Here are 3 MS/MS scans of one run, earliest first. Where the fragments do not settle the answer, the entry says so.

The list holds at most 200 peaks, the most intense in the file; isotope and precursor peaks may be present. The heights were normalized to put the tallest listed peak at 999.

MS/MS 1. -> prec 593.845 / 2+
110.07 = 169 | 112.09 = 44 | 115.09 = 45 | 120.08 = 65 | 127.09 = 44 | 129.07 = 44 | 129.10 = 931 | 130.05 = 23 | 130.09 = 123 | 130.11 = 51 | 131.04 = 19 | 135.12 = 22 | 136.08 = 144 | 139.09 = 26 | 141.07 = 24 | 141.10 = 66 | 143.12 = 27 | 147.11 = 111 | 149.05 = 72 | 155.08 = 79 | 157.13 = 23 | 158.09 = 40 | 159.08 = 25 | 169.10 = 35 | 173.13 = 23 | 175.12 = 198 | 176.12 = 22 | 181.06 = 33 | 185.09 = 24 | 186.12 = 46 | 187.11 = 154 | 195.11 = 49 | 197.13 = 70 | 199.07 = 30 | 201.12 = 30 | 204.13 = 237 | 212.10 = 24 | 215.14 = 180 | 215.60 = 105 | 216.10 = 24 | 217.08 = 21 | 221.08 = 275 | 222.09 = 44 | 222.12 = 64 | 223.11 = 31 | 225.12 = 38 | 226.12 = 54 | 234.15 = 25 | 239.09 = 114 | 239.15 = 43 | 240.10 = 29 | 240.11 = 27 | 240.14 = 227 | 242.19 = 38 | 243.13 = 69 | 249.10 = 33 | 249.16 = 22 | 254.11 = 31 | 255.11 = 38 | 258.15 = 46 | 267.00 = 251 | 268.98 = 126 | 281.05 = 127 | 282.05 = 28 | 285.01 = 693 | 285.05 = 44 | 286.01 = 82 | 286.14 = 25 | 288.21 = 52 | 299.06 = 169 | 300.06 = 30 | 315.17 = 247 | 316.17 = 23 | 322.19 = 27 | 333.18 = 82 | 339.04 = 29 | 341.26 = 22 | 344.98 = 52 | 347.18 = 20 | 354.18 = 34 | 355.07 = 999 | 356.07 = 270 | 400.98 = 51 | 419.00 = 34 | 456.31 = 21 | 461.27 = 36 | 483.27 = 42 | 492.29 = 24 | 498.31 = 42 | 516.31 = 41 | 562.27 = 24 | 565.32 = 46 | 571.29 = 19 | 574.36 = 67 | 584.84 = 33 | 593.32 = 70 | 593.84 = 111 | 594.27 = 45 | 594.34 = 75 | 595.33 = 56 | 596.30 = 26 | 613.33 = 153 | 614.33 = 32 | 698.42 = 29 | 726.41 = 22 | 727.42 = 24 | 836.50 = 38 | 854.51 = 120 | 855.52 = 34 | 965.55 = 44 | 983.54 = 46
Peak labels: nothing assigned
Shortlist: no peptide assigned

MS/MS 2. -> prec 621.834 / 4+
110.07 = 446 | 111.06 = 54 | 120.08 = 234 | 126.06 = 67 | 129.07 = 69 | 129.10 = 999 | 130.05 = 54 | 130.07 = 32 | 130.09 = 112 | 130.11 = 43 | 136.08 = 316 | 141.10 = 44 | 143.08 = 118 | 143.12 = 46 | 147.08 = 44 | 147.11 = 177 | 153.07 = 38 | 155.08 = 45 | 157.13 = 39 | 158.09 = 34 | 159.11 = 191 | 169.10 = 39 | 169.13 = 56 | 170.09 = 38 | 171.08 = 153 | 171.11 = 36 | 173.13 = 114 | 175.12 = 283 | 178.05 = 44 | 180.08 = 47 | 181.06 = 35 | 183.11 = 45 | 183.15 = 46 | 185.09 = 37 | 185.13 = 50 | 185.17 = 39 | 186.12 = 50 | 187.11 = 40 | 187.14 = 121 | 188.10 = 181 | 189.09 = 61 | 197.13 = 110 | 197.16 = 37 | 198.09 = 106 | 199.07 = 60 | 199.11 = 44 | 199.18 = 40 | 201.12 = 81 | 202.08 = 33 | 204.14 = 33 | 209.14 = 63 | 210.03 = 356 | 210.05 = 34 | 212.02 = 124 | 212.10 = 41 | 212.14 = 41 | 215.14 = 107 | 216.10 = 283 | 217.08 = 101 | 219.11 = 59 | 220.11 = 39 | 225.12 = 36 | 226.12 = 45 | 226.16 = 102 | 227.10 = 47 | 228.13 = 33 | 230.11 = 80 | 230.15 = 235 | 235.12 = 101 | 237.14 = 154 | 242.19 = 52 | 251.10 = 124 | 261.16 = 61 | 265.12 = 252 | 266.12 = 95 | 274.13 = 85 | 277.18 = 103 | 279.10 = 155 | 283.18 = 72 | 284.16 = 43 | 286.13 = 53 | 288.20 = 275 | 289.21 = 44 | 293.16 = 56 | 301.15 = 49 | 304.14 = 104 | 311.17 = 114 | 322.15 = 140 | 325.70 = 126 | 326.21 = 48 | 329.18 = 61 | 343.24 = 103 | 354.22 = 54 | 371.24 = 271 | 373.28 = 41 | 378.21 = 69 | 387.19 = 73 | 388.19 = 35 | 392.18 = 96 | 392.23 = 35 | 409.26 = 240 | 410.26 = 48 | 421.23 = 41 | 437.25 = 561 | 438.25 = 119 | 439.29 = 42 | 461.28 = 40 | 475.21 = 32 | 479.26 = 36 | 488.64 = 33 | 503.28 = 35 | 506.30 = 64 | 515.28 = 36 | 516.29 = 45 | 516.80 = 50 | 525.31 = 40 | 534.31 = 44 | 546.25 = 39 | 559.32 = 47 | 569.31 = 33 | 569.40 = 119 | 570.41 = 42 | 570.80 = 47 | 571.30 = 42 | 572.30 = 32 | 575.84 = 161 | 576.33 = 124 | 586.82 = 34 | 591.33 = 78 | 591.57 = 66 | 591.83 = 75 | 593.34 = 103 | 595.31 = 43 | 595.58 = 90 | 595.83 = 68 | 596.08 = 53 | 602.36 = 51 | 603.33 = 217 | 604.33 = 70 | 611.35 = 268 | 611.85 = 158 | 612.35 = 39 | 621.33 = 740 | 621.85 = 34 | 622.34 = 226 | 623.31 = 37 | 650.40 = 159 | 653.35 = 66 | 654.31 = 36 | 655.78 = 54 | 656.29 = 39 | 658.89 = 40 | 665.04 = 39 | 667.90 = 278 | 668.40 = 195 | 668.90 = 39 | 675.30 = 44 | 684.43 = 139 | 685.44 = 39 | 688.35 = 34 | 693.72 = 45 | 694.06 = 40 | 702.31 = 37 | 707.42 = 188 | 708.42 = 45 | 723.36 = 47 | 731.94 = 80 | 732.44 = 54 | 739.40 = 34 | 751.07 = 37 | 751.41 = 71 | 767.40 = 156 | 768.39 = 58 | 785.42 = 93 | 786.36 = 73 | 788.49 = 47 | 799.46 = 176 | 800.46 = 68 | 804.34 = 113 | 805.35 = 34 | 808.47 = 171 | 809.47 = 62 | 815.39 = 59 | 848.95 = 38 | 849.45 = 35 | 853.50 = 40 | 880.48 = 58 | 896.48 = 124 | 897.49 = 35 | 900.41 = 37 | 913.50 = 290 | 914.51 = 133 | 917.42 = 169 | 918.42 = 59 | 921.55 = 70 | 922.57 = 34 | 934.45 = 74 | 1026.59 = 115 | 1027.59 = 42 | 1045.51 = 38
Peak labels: 175.12 y1 +R; 371.24 y3 +PV; 378.21 y6++ +PVM[Carbamidomethyl]; 913.50 y8 +TG; 1026.59 y9 +L; 186.12 b2 +KG; 301.15 b3 +D; 475.21 b5 +SS; 546.25 b6 +A; 675.30 b7 +E; 804.34 b8 +E; 917.42 b9 +L; 1045.51 b10 +K; 158.09 y1-NH3; 354.22 y3-NH3; 896.48 y8-NH3; 569.31 y10-NH3++; 169.10 b2-NH3; 265.12 b6-NH3++; 900.41 b9-NH3; 570.80 b11-H2O++; 571.30 b11-H2O++ iso1; 914.51 y8 iso1; 918.42 b9 iso1; 1027.59 y9 iso1
Shortlist:
#1 KGDSSAEELKLATQLTGPVM[Carbamidomethyl]PVR: possible, 40%
#2 another sequence or form: possible, 60%

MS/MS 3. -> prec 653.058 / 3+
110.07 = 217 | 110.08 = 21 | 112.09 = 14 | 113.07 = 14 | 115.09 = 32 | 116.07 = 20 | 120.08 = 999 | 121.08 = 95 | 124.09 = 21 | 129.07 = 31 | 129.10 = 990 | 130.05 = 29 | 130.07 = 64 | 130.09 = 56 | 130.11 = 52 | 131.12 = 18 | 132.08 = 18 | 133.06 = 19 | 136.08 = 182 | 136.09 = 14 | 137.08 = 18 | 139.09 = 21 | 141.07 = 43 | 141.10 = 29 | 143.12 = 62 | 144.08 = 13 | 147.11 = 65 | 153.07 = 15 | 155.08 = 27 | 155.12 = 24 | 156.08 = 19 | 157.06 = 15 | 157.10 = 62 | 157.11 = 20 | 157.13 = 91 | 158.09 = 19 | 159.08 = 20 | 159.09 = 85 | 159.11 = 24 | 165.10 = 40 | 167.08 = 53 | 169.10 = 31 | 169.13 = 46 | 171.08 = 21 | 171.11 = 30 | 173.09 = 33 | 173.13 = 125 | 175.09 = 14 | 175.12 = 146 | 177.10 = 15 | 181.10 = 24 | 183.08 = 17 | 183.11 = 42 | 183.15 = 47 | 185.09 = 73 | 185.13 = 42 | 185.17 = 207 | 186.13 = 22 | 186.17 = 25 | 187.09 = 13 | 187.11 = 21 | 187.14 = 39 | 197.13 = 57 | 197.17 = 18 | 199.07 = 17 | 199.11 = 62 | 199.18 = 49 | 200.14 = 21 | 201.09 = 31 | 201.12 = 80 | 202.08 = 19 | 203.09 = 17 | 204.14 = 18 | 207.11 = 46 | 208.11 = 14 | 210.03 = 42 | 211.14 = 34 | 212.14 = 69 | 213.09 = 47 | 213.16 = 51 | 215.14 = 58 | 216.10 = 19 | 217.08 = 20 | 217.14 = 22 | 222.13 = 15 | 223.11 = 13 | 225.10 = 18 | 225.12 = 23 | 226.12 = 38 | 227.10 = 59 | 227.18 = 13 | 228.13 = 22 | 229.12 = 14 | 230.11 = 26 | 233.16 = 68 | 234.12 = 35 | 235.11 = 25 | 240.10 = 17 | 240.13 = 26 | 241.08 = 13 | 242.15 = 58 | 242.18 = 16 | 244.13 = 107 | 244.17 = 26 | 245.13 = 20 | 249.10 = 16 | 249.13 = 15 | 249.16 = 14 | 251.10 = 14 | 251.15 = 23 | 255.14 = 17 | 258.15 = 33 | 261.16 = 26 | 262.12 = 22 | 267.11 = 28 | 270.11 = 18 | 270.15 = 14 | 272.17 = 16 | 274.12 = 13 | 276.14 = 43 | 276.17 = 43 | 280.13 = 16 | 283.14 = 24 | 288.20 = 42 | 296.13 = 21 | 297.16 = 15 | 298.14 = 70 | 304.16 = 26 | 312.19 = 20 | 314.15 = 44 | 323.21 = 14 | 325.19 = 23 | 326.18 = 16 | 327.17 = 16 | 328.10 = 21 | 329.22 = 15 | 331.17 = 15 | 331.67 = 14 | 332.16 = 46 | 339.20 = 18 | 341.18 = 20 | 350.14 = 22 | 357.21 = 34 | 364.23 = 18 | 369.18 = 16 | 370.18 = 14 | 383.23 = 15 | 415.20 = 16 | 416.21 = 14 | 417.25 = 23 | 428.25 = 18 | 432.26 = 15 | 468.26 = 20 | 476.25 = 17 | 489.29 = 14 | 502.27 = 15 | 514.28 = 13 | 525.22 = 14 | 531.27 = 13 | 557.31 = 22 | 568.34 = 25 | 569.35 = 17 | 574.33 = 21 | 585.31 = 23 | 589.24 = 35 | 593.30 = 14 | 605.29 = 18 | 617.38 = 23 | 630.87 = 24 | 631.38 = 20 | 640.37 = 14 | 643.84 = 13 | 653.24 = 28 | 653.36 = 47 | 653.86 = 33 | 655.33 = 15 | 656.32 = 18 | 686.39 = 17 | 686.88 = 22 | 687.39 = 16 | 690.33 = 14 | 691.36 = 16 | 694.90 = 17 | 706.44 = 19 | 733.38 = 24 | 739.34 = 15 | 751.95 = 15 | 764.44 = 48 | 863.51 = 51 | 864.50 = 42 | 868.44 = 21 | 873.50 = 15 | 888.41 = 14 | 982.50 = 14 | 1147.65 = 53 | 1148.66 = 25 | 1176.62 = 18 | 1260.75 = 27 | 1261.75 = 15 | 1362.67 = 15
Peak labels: 175.12 y1 +R; 304.16 y2 +E; 432.26 y3 +K; 617.38 y4 +K[Carbamidomethyl]; 764.44 y5 +F; 863.51 y6 +V; 1147.65 y9 +GNI; 574.33 y9++; 1260.75 y10 +L; 630.87 y10++; 694.90 y11++ +Q; 213.16 b2 +VI; 357.21 b4 +SG; 157.11 y1-H2O; 158.09 y1-NH3; 686.39 y11-NH3++; 339.20 b4-H2O; 185.17 a2; 329.22 a4; 226.12 int. SGV-H2O; 240.13 int. ISG-H2O; 244.13 int. SGV; 258.15 int. ISG; 112.09 imm(R-NH3); 120.08 imm(F); 121.08 imm(F) iso1; 186.17 a2 iso1; 245.13 int. SGV iso1; 1148.66 y9 iso1; 1261.75 y10 iso1
Shortlist:
#1 VISGVLQLGNIVFK[Carbamidomethyl]KER: unlikely, 35%
#2 VISGVLQLGNIVFKK[Carbamidomethyl]ER: unlikely, 30%
#3 VISGVLQLGNIVFKKE[Carbamidomethyl]R: unlikely, 5%
#4 another sequence or form: unlikely, 30%

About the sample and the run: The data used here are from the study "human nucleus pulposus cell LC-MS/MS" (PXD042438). Species: Homo sapiens. NP-40 lysis, co-immunoprecipitation with anti-TFEB antibody and protein A/G beads, SDS-PAGE, in-gel alkylation and tryptic digestion; LC-MS/MS on Q Exactive, searched with Proteome Discoverer 1.4/Mascot for lysine monomethylation. Digestion enzyme: trypsin. The spectra come from Q Exactive, and fragmentation was by HCD.